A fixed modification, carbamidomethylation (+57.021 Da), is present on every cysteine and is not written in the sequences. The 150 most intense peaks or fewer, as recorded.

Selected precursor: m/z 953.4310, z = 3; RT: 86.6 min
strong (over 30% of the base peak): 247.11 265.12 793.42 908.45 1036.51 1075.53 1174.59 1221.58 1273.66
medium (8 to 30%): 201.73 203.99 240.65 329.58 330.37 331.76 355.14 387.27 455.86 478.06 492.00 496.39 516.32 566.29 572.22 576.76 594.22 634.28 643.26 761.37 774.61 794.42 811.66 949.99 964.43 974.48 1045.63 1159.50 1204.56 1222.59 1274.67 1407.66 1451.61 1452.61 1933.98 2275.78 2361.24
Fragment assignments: y3 +LVR 387.27, y4 +E 516.32, y6 +NY 793.42, y7 +D 908.45, y8 +Q 1036.51, y10 +GQ 1221.58, y11 +W 1407.66, b4 594.22, b11 1451.61, y10-NH3 1204.56, a2 265.12, y6 M+1 794.42, y10 M+1 1222.59, b11 M+1 1452.61
Proposed sequence: EYWDYESHVIEWGQQDNYELVR
Chance of being right: 90%
Next best: -
Calculated mass: 2857.2620 Da
Error: +3.2 ppm
Matched intensity: 43%
Stretches of unproven order: E1-D4, Y5-E11, G13-Q14, N17-Y18, L20-R22

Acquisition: The digestion used trypsin. Spectra were acquired on Q Exactive.